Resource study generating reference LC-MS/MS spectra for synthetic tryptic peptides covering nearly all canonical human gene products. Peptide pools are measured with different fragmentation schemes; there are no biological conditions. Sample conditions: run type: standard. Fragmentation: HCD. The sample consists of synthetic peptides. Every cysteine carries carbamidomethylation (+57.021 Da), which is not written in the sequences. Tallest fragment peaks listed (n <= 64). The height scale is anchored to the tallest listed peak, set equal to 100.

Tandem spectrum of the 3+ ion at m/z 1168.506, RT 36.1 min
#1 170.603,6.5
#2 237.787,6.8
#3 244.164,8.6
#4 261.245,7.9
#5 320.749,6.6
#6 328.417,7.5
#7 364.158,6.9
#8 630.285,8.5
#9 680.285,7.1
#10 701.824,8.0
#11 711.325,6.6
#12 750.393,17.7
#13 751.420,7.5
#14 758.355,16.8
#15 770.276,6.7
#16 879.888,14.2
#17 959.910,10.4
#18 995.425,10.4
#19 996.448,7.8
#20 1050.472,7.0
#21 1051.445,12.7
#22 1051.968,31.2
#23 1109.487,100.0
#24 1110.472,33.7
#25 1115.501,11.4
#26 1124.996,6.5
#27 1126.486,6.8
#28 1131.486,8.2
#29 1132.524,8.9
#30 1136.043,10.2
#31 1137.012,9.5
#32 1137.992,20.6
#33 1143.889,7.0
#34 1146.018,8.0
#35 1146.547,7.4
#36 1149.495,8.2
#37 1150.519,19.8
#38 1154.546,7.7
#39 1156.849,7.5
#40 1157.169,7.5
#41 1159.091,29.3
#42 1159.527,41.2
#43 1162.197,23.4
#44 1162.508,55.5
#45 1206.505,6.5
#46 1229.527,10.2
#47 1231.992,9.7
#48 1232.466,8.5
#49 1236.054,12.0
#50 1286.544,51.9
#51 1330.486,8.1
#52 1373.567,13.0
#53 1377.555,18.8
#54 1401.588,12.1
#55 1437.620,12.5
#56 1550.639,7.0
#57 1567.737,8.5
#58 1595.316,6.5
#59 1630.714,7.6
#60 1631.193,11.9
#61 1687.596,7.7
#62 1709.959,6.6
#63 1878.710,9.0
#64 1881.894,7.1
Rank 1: LGERFFPGHSNCPCVCALDGPVCDQPECPK
Probability: 90%
Elemental formula: C147H223N43O47S5
Explained intensity: 51%
Labelled peaks:
m/z 1109.487: b19(2+)
m/z 1162.508: parent-H2O(3+)
m/z 1286.544: y11
m/z 1051.968: b18(2+)
m/z 1137.992: b20(2+)
m/z 1377.555: y24(2+)
m/z 750.393: b6
m/z 758.355: y6
m/z 879.888: b15(2+)
m/z 1373.567: b24(2+)
m/z 1051.445: y18(2+)
m/z 1437.620: b25(2+)
m/z 1401.588: y12
m/z 1236.054: b22(2+)
m/z 995.425: b17(2+)
m/z 959.910: b16(2+)
m/z 1229.527: y10
m/z 1231.992: y21(2+)
m/z 244.164: y2
m/z 630.285: y5
m/z 701.824: b12(2+)
m/z 1550.639: b27(2+)